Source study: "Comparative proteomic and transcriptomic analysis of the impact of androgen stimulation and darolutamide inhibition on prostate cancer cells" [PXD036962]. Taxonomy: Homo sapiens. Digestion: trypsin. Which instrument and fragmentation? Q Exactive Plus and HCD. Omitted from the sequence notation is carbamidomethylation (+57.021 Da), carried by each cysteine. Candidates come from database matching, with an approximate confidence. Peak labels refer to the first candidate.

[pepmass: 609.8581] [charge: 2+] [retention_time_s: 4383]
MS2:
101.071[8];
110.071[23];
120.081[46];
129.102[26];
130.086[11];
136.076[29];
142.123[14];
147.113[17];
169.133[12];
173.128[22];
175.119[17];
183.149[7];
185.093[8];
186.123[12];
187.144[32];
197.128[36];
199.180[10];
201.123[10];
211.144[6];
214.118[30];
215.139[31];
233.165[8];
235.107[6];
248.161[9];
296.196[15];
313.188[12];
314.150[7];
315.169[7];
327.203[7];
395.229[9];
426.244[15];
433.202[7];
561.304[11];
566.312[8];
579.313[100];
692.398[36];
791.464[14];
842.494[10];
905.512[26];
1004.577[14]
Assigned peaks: 120.081 (F immonium); 129.102 (y1-H2O); 130.086 (y1-NH3); 147.113 (y1); 173.128 (internal TV-CO); 183.149 (internal LP-CO); 185.093 (internal PS); 186.123 (internal VN-CO); 187.144 (a2); 197.128 (b2-H2O); 201.123 (internal TV); 211.144 (internal LP); 214.118 (internal VN); 215.139 (b2); 235.107 (internal SF); 248.161 (y2); 296.196 (b3-H2O); 313.188 (internal VNV); 315.169 (internal TVN); 327.203 (internal NVL); 395.229 (y3); 561.304 (y5-H2O); 579.313 (y5); 692.398 (y6); 791.464 (y7); 905.512 (y8); 1004.577 (y9)
Candidate peptides: {"LTVNVLPSFTK": "99%"}
Modifications: none | Theoretical neutral mass: 1217.7020 Da | Precursor mass error: -0.3 ppm | Explained intensity: 77% | Organism: Homo sapiens | Residues the ladder does not order: L1-T2, P7-S8